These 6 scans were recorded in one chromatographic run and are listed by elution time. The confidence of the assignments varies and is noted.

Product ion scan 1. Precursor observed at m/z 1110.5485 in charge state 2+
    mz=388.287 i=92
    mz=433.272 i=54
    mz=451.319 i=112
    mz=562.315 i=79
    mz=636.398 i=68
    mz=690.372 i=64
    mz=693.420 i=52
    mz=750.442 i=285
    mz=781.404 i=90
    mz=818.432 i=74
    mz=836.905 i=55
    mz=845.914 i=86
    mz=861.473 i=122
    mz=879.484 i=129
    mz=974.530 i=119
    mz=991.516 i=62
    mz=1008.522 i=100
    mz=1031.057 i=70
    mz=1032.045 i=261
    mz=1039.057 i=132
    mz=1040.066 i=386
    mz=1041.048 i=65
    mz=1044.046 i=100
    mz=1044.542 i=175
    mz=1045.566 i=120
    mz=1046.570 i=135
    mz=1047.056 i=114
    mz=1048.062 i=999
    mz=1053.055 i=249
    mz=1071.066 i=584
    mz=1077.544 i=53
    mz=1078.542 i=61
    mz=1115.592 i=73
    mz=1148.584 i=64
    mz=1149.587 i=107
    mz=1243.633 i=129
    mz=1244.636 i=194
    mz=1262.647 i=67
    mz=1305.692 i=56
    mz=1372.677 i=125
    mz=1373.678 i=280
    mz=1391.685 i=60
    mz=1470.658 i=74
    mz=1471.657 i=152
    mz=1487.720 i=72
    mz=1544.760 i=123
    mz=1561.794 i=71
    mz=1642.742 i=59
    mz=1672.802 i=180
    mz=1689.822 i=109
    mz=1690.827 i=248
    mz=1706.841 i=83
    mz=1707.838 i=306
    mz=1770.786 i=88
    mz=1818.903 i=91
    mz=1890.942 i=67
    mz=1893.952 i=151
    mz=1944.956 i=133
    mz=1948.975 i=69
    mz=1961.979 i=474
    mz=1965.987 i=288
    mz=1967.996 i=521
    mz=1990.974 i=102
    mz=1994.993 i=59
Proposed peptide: [TMTpro]-QEQQRAS[Phospho]EEGGGQK[TMTpro] - 0.99
Modifications: a TMTpro tag on the N-terminus, phosphorylation on S7 and a TMTpro tag on K14
Ions assigned: y(5)+ at 750.442 | b(8)-H3PO4+ iso1 at 1244.636 | b(6)+ iso1 at 1046.570 | y(6)+ at 879.484 | b(8)-H3PO4+ at 1243.633 | b(9)-H3PO4+ at 1372.677 | y(6)-H2O+ at 861.473 | b(6)+ at 1045.566 | b(5)+ at 974.530 | y(1)+ at 451.319 | y(7)+ at 1008.522 | y(13)-NH3+ at 1770.786 | b(2)+ at 562.315 | b(4)+ at 818.432 | b(9)+ at 1470.658 | y(3)+ at 636.398 | y(9)-H3PO4+ at 1148.584 | b(3)+ at 690.372 | y(8)-H3PO4+ iso1 at 1078.542 | b(1)+ at 433.272 | y(8)-H3PO4+ at 1077.544 | y(4)+ at 693.420

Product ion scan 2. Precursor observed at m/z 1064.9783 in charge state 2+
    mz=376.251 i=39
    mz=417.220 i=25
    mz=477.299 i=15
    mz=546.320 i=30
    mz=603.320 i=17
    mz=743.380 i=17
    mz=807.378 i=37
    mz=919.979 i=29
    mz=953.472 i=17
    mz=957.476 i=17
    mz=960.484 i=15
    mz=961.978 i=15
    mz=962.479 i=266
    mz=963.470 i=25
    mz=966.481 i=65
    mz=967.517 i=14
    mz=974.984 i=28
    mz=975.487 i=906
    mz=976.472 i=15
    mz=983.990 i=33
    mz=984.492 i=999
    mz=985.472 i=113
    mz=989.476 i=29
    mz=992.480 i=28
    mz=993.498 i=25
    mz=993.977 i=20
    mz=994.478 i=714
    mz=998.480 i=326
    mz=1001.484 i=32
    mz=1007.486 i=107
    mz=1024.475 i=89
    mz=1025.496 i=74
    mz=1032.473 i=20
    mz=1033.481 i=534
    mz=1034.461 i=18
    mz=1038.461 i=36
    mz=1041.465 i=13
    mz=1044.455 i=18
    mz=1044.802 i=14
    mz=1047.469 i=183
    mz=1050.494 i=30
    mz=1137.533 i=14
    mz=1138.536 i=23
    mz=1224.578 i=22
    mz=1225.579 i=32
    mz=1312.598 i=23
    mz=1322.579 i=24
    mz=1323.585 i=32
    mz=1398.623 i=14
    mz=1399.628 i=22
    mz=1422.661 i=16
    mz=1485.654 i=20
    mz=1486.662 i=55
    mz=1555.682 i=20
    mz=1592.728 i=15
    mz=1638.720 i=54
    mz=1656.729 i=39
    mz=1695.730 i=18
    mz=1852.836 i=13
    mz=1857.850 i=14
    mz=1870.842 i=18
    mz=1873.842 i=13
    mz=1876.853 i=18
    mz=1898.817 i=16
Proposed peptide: [TMTpro]-ATS[Phospho]SSSSSSGVGM[Oxidation]SVGQGR - 0.90; else [TMTpro]-ATSS[Phospho]SSSSSGVGM[Oxidation]SVGQGR - 0.05
Localization is not certain.
Modifications: a TMTpro tag on the N-terminus, phosphorylation on S3 and oxidation on M13
Ions assigned, assuming the first: y(11)-NH3+ at 1033.481 | b(1)+ at 376.251 | y(8)+ at 807.378 | b(11)+ iso1 at 1323.585 | b(3)-H3PO4+ at 546.320 | y(11)+ at 1050.494 | y(4)+ at 417.220 | y(10)+ at 963.470 | b(11)+ at 1322.579 | y(15)+ iso1 at 1399.628 | y(16)+ at 1485.654 | y(6)+ at 603.320 | y(8)-CH4SO+ at 743.380 | b(2)+ at 477.299 | y(15)+ at 1398.623 | y(12)+ at 1137.533

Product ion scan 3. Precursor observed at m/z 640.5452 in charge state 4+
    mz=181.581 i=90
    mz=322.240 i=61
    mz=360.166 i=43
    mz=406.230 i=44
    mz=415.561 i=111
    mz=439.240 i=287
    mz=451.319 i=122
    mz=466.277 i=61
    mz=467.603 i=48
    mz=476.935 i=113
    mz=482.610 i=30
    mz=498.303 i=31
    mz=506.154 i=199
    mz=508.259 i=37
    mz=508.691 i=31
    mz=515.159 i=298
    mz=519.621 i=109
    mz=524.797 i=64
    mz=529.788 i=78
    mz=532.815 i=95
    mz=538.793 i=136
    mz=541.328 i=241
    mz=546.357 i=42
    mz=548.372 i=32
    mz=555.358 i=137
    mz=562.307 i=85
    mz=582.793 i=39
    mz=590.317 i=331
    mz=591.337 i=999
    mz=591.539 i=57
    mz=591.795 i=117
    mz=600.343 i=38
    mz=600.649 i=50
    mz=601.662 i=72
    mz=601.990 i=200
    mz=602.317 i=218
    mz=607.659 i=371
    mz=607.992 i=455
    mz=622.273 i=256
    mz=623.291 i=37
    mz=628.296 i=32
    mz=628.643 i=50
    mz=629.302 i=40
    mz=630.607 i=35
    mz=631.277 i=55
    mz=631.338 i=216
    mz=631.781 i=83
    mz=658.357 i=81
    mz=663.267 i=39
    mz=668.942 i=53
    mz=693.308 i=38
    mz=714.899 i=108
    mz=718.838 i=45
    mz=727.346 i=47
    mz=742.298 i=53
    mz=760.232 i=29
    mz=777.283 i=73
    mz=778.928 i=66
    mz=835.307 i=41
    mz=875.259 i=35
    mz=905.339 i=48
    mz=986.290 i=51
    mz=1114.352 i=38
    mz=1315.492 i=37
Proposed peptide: [TMTpro]-IHPEASHPAAIQQDS[Phospho]C[Carbamidomethyl]EER - 0.90
Modifications: a TMTpro tag on the N-terminus, phosphorylation on S15 and carbamidomethylation on C16
Ions assigned: b(10)+++ at 439.240 | b(2)+ at 555.358 | b(7)++ at 538.793 | b(11)+++ at 476.935 | b(9)+++ at 415.561 | b(12)+++ at 519.621 | b(11)++ at 714.899 | b(13)+++ at 562.307 | b(10)++ at 658.357 | b(7)-H2O++ at 529.788 | y(6)-H3PO4+ at 777.283 | b(12)++ at 778.928 | y(17)+++ at 668.942 | y(12)++ at 742.298 | y(7)-NH3+ at 986.290 | b(14)+++ at 600.649 | y(7)-H3PO4+ at 905.339 | y(12)-H3PO4++ at 693.308 | y(8)-NH3+ at 1114.352 | y(10)+ at 1315.492 | y(6)+ at 875.259 | y(5)+ at 760.232

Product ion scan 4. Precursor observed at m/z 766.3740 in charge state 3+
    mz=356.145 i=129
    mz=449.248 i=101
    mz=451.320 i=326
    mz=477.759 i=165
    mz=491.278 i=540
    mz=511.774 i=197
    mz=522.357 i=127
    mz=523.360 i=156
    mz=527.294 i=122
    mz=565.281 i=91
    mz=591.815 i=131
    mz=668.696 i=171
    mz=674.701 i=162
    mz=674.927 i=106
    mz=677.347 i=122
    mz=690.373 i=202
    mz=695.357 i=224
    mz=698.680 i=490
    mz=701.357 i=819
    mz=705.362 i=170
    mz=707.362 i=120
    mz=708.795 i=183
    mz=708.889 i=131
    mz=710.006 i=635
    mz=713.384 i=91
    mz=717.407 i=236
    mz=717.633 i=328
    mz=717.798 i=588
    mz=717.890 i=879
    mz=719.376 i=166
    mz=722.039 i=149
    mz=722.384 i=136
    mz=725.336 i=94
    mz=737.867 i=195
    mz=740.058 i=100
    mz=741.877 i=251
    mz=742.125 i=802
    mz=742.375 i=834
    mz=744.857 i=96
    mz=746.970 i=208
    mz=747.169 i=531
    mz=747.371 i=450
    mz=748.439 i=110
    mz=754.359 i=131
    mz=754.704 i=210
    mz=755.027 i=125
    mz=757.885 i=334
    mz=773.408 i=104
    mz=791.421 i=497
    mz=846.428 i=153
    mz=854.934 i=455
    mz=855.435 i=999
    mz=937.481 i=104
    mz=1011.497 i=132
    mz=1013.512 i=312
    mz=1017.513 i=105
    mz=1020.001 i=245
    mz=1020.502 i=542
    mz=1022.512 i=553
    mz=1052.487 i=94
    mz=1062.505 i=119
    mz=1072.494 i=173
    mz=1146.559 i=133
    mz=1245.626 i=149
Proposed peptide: [TMTpro]-ADAQTPEEVGPSEAS[Phospho]LRR - 0.45; else [TMTpro]-ADAQTPEEVGPS[Phospho]EASLRR - 0.45
Localization is not certain.
Ions assigned, assuming the first: b(2)+ at 491.278 | b(5)+ at 791.421 | y(16)-H3PO4++ at 854.934 | b(4)+ at 690.373 | y(9)-H3PO4++ at 477.759 | b(9)+ at 1245.626 | b(8)+ at 1146.559 | y(11)-H3PO4++ at 591.815 | y(10)-H3PO4++ at 527.294 | b(7)+ at 1017.513 | b(5)-H2O+ at 773.408 | y(8)-H3PO4++ at 449.248 | y(9)+ at 1052.487

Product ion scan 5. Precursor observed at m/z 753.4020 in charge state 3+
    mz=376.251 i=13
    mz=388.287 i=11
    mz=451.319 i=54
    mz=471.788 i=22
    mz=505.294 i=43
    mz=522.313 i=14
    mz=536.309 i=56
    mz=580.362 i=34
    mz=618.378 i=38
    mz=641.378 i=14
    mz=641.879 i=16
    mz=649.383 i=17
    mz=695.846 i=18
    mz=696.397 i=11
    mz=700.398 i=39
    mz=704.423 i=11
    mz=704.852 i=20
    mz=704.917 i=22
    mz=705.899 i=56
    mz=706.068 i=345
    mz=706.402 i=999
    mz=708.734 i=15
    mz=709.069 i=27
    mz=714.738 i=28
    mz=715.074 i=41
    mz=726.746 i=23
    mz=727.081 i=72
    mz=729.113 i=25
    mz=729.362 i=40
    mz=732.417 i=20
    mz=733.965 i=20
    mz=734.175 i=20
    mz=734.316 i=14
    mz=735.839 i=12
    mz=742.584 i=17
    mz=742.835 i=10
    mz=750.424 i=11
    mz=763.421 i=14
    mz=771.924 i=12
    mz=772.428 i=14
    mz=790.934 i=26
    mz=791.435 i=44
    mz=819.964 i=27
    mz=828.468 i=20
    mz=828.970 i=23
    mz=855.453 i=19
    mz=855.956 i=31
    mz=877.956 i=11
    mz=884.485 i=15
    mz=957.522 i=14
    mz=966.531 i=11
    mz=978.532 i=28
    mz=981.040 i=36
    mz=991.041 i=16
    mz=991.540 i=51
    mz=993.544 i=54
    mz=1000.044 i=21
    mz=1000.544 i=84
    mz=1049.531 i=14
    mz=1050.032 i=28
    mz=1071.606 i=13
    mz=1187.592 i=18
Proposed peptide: [TMTpro]-AEIPAREPLETS[Phospho]EK[TMTpro] - 0.80; else [TMTpro]-AEIPAREPLET[Phospho]SEK[TMTpro] - 0.15
Localization is not certain.
Ions assigned, assuming the first: b(10)++ at 705.899 | b(7)++ at 536.309 | y(1)+ at 451.319 | b(12)-H3PO4++ iso1 at 791.435 | b(2)+ at 505.294 | b(3)+ at 618.378 | y(2)+ at 580.362 | b(13)-H3PO4++ iso1 at 855.956 | b(12)-H3PO4++ at 790.934 | y(12)-H3PO4++ iso1 at 828.970 | b(6)++ at 471.788 | y(12)-H3PO4++ at 828.468 | b(13)-H3PO4++ at 855.453 | y(7)+ at 1187.592 | y(3)-H3PO4+ at 649.383 | b(9)++ iso1 at 641.879 | b(9)++ at 641.378 | y(11)-H3PO4++ iso1 at 772.428 | b(7)+ at 1071.606 | b(1)+ at 376.251 | y(11)-H3PO4++ at 771.924 | y(4)-H3PO4+ at 750.424

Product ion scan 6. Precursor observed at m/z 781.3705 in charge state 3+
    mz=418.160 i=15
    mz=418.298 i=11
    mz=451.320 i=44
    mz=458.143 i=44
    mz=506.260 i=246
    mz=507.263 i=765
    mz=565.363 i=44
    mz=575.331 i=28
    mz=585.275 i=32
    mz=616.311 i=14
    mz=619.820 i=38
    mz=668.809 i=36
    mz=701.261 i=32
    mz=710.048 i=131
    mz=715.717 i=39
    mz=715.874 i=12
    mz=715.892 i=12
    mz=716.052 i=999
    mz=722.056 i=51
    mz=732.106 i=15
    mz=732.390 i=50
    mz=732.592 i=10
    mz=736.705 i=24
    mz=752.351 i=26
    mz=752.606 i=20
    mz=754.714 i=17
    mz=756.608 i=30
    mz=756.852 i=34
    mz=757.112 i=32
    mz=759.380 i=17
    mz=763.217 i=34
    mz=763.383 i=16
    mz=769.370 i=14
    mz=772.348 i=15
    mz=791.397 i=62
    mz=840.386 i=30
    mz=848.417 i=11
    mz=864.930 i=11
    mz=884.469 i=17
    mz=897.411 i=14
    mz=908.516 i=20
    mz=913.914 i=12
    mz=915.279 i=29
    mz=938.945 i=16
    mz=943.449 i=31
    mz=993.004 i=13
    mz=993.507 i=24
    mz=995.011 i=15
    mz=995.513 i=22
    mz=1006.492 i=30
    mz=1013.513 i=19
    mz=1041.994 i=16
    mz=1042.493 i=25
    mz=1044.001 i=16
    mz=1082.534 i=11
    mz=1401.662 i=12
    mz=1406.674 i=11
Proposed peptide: [TMTpro]-LYSSEES[Phospho]RPYT[Phospho]NK[TMTpro] - 0.85; else something unlisted - 0.15
Modifications: a TMTpro tag on the N-terminus, phosphorylation on S7, phosphorylation on T11 and a TMTpro tag on K13
Ions assigned: y(2)+ at 565.363 | y(1)+ at 451.320 | b(8)-H3PO4++ at 619.820 | b(8)++ at 668.809 | y(5)+ at 1006.492 | b(11)-H3PO4++ at 840.386 | y(5)-H3PO4+ at 908.516 | b(6)+ at 1013.513 | b(5)+ at 884.469 | b(12)-H3PO4++ at 897.411 | y(7)-H3PO4++ at 616.311 | y(12)-H3PO4++ at 913.914 | b(1)+ at 418.298 | b(7)-H3PO4+ at 1082.534

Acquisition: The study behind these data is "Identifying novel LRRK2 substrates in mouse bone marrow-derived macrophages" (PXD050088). Species: Mus musculus. The study asks how the Parkinson's disease-linked LRRK2 G2019S variant, and a kinase-dead D1994A mutant, change LRRK2 substrate phosphorylation in mouse bone marrow-derived macrophages after lysosomal damage. Wild-type and mutant macrophages, untreated or treated with LLOMe, were compared by TMTpro 16-plex proteomics and phosphoproteomics with four replicates per condition. Sample details: material: bone marrow-derived macrophages. Protease for the digest: trypsin. Run on Orbitrap Eclipse, fragmented with CID.